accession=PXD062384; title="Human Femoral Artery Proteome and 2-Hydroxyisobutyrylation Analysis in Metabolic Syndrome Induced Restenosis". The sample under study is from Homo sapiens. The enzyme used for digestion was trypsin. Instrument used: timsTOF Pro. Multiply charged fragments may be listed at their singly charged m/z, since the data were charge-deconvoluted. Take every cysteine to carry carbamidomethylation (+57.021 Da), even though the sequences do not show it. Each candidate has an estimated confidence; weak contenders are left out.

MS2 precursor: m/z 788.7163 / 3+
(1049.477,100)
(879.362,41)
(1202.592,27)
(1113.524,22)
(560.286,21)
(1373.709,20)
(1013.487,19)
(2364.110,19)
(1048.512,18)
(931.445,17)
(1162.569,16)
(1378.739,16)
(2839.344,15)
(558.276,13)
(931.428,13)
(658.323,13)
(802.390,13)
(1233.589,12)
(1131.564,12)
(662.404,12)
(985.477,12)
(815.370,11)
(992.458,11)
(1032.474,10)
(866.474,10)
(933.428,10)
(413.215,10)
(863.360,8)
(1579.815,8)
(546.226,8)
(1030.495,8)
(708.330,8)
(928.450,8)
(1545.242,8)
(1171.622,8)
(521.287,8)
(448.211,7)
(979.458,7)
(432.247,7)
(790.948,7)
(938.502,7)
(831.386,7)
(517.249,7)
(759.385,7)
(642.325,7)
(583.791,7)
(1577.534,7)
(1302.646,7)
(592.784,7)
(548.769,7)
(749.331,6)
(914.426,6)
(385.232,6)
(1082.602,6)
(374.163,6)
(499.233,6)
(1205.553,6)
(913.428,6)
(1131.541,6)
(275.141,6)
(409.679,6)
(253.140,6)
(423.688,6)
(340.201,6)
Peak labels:
- y3 +HEK, 413.215
- y4 +F, 560.286
- y7 +GDM(+15.99), 879.362
- y8 +I, 992.458
- y9 +G, 1049.477
- y10 +I, 1162.569
- y11 +A, 1233.589
- b8, 931.428
- b9 +V, 1030.495
- b10 +T, 1131.541
- b11 +A, 1202.592
- y7-CH4SO, 815.370
- y8-CH4SO, 928.450
- y9-CH4SO, 985.477
- b8-H2O, 913.428
- b9-NH3, 1013.487
- b10-H2O, 1113.524
- b11-H2O 2+, 592.784
- b8-H2O isotope, 914.426
Rank 1: ALCDRDVTVTAIGIGDM(+15.99)FHEK, 90%
Molecular formula: C100H162N28O34S2
Calculated mass: 2363.1250 Da
Error: +0.9 ppm
Intensity explained: 47%
Bond coverage: 9 of 20
Organism: Homo sapiens
Order not shown by the fragments: A1-T8, G15-M17, H19-K21